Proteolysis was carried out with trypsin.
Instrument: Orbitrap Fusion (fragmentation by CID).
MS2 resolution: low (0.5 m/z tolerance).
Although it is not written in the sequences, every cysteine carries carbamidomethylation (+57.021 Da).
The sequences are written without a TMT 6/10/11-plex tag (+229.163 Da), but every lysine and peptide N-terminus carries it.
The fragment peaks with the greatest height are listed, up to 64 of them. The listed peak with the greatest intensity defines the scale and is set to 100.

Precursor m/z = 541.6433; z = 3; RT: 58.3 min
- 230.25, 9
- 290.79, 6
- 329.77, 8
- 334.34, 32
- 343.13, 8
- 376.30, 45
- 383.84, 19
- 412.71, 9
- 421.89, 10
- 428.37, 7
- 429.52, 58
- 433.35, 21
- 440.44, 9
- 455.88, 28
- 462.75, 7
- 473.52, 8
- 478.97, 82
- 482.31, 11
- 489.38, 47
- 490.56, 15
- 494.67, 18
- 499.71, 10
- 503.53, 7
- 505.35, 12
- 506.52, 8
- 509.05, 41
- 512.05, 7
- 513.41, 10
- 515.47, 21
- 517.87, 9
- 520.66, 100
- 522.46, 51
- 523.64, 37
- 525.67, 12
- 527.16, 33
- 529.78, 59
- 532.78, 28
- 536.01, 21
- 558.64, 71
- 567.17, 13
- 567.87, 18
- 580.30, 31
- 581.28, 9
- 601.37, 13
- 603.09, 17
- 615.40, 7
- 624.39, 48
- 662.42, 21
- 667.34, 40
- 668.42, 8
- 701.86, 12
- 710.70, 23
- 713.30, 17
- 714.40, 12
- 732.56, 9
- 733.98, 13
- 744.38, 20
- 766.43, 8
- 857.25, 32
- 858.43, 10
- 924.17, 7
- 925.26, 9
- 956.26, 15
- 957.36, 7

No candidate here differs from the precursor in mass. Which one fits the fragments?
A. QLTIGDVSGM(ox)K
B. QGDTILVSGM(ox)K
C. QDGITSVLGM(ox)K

It's B: QGDTILVSGM(ox)K. Matched b and y ions by option: 10 for A, 13 for B and 9 for C.

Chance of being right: 99%
Matched peaks:
ion	m/z
y3^2	290.79
y4^2	334.34
y1	376.30
y5^2	383.84
b6^2	429.52
y6^2	440.44
b7^2	478.97
y2-18	505.35
b8-18^2 or b3-17	513.41
b8^2	522.46
parent-18^3	536.01
y3	580.30
y3+i	581.28
b10-18^2	615.40
b10^2	624.39
y4	667.34
y4+i	668.42
b5	744.38
y5	766.43